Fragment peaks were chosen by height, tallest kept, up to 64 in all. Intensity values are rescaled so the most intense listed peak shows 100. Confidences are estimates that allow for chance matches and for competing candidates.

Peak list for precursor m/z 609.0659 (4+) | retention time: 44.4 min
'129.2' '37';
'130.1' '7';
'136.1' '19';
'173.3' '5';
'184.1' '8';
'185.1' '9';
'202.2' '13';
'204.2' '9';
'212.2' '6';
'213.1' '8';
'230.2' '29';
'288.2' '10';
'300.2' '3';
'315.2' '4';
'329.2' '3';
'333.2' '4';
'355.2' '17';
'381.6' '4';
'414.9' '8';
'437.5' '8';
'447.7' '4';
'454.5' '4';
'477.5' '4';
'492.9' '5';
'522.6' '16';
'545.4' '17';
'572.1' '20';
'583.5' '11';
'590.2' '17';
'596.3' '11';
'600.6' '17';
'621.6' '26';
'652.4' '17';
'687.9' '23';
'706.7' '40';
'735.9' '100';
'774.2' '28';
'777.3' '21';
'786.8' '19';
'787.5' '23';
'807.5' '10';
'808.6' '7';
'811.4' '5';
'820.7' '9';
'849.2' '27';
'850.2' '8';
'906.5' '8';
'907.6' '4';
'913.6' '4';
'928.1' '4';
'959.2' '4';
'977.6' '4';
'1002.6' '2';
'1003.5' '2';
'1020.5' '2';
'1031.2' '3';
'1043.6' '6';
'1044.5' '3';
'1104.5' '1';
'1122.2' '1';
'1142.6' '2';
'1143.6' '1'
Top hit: NDSYEKGPDSVVVHVYVKEIR
Probability: 0.99
Elemental formula: C108H169N29O35 | Calculated monoisotopic mass: 2432.2336 Da | Error: +0.4 ppm | Explained intensity: 61% | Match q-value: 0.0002 | Source protein: Ubiquitin carboxyl-terminal hydrolase 19 (Usp19, Q3UJD6) | Residues: 327-347 | Taxon: Mus musculus | Measured neutral mass: 2432.234 Da | Order not fixed by the main ion series: E5-K6, P8-V11, Y16-V17, K18-E19, I20-R21
Peak annotations:
136.1 imm(Y)
202.2 a2
212.2 b2-18
213.1 b2-17
230.2 b2
288.2 y2
300.2 b3-17
414.9 y10^3
522.6 y8^2
545.4 y4
572.1 y9^2
621.6 y10^2
652.4 y17^3
706.7 y18^3
735.9 y19^3
774.2 y20^3
777.3 b7-17
807.5 y6
820.7 y14^2
849.2 y15^2
906.5 y7
907.6 y7+i
977.6 y17^2
1043.6 y8
1044.5 y8+i
1142.6 y9
1143.6 y9+i

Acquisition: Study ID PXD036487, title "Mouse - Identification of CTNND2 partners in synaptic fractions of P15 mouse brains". Sample origin: Mus musculus. The peptides come from proteins digested with trypsin. MS instrument: Orbitrap Fusion | fragmentation: HCD. Fragment masses are of low resolution, good to about 0.5 m/z.